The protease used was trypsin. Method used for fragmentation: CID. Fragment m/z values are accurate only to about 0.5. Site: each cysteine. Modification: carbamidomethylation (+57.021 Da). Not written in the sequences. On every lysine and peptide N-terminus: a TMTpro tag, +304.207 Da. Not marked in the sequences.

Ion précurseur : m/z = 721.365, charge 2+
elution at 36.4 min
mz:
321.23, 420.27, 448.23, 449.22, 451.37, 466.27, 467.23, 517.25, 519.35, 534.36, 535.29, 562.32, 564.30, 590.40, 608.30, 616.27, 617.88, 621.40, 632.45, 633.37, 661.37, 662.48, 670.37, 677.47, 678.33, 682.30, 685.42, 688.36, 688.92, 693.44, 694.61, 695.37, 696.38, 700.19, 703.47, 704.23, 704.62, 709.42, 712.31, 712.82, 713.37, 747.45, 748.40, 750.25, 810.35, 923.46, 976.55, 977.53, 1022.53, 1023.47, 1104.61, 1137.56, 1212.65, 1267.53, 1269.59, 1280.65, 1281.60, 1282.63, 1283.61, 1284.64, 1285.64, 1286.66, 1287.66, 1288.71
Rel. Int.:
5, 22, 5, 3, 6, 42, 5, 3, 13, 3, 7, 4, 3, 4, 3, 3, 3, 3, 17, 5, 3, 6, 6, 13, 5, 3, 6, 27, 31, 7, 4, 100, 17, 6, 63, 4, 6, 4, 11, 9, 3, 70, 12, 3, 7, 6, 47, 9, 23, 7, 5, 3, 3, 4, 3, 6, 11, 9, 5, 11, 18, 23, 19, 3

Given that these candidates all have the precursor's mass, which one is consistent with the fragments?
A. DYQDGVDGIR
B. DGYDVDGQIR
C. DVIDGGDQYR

Option C.

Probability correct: 99%
Fragment assignments:
m/z 695.37: y6
m/z 747.45: b4
m/z 976.55: b7
m/z 466.27: y3
m/z 1022.53: y9
m/z 420.27: b1
m/z 632.45: b3
m/z 696.38: y6 M+1
m/z 519.35: b2
m/z 748.40: b4 M+1
m/z 712.31: p-H2O^2
m/z 977.53: b7 M+1
m/z 1023.47: y9 M+1
m/z 810.35: y7
m/z 923.46: y8
m/z 448.23: y3-H2O
m/z 467.23: y3 M+1
m/z 1104.61: b8
m/z 321.23: y2-NH3
m/z 633.37: b3 M+1
m/z 1267.53: b9
m/z 564.30: y4-NH3